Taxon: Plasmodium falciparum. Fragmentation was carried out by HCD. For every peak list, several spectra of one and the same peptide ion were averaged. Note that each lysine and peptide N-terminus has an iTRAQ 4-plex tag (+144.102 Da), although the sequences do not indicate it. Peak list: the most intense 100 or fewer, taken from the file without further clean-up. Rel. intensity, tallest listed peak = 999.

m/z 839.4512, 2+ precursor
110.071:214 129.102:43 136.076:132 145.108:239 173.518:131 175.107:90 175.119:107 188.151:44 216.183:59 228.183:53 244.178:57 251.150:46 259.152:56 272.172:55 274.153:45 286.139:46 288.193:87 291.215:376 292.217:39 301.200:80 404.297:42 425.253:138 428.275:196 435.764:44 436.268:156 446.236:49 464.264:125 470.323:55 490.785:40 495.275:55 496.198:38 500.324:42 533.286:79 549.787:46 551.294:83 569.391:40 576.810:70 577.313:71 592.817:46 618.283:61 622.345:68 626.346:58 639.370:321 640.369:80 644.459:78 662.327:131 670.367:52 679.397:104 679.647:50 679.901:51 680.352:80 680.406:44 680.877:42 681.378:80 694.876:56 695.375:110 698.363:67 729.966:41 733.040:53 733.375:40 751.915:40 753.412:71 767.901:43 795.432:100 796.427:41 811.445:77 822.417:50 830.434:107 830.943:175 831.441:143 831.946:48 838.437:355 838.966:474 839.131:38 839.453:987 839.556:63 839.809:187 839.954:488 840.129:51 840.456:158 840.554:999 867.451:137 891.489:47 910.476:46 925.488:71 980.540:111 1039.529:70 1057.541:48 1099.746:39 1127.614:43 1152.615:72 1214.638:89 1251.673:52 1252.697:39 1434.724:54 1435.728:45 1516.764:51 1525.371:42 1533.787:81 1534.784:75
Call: VGYSFINNPNHK (near certain, 99%)
Modified residues: only the fixed ones; Calculated monoisotopic mass: 1676.8878 Da; Backbone bonds with an ion: 10 of 11; Order taken from the database: P9-N10
Marked peaks: 110.07 is immonium H, 136.08 is immonium Y, 145.11 is tag ion, 216.18 is a1, 244.18 is b1, 291.22 is y1, 292.22 is y1 13C, 301.20 is b2, 428.28 is y2, 436.27 is a3, 464.26 is b3, 533.29 is b4-H2O, 551.29 is b4, 622.35 is y4-NH3, 639.37 is y4, 640.37 is y4 13C, 670.37 is a5, 680.35 is b5-H2O, 698.36 is b5, 753.41 is y5, 811.45 is b6, 830.94 is parent-NH3++, 831.44 is parent-NH3++ 13C, 831.95 is parent-NH3++ 13C2, 839.45 is parent++, 839.95 is parent++ 13C, 840.46 is parent++ 13C2, 867.45 is y6, 925.49 is b7, 980.54 is y7, 1039.53 is b8, 1127.61 is y8, 1214.64 is y9, 1434.72 is y11, 1435.73 is y11 13C